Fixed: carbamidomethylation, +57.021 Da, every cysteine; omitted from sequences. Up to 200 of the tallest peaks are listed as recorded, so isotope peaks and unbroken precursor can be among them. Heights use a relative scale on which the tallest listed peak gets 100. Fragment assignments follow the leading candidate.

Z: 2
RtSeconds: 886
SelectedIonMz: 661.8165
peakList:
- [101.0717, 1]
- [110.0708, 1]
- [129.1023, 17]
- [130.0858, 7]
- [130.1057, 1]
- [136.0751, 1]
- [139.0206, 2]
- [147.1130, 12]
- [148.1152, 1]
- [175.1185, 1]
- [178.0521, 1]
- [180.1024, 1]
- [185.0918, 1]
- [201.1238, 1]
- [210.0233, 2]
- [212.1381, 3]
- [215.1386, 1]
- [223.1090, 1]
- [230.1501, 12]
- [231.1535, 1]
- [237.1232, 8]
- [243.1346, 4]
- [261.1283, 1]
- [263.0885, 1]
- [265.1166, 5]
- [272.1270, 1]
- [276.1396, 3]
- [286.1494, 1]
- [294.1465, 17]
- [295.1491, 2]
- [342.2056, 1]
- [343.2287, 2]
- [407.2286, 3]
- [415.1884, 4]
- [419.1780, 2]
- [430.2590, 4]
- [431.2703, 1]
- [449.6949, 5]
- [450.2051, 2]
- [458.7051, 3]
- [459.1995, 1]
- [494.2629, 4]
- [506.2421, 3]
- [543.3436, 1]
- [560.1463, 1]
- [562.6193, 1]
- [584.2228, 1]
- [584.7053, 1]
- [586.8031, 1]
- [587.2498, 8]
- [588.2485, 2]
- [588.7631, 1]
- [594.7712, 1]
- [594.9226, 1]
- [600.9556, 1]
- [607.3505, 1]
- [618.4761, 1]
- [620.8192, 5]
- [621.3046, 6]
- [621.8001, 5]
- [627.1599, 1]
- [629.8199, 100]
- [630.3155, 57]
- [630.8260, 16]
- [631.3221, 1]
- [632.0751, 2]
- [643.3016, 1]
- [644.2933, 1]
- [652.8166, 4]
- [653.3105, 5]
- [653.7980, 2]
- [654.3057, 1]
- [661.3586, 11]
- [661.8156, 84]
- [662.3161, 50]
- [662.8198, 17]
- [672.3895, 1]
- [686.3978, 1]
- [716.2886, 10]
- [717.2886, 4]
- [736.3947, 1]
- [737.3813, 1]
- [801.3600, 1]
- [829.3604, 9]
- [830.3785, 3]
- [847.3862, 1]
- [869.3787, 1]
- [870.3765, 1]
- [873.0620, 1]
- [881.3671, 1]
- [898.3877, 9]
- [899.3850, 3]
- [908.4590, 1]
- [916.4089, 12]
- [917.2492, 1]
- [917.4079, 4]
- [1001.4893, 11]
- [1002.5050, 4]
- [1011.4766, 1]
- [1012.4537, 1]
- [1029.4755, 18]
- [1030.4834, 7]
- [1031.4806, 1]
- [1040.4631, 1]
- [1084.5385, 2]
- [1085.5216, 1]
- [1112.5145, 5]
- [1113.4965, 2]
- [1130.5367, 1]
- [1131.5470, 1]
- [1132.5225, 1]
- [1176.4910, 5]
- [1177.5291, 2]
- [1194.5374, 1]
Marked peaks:
129.1023  y1-H2O
130.0858  y1-NH3
130.1057  y1-H2O isotope
147.1130  y1
148.1152  y1 isotope
230.1501  y2-CH4SO
231.1535  y2-CH4SO isotope
286.1494  b2
294.1465  y2
295.1491  y2 isotope
407.2286  y3
415.1884  b3
449.6949  b8-H2O^2+
458.7051  b8^2+
494.2629  y4
506.2421  b9-H2O^2+
587.2498  b5
588.2485  b5 isotope
588.7631  b10^2+
607.3505  y5
629.8199  p-CH4SO^2+
652.8166  p-H2O^2+
653.3105  p-NH3^2+
661.8156  p^2+
662.3161  p^2+ isotope
662.8198  p^2+ 2nd isotope
672.3895  y6-CH4SO
716.2886  b6
717.2886  b6 isotope
736.3947  y6
829.3604  b7
898.3877  b8-H2O
899.3850  b8-H2O isotope
916.4089  b8
917.4079  b8 isotope
1001.4893  a9
1011.4766  b9-H2O
1012.4537  b9-NH3
1029.4755  b9
1030.4834  b9 isotope
1031.4806  b9 2nd isotope
1112.5145  b10-CH4SO
Likeliest peptide: REEGDEISLM(ox)K
Reliability: 99%
Competing matches: none found
Chemical formula: C53H91N15O22S | Precursor mass error: +0.0 ppm | Share of listed intensity explained: 70% | Cleavages seen: 8 of 10 | Order not shown by the fragments: R1-E2, G4-D5

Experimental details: In terms of species, the sample is from Bacillus subtilis. The study compares the proteome of Bacillus subtilis grown in two biofilm modes, pellicle biofilm and swarming, and the bacterial response to cerium oxide and SiO2 nanoparticles at high and low concentrations in each mode. Shotgun proteomics was used to find differences linked to growth mode, such as sporulation, and to nanoparticle exposure, such as iron homeostasis. Sample conditions: strain: NCIB3610. Proteins were subjected to digestion with trypsin. Mass spectrometer: Q Exactive.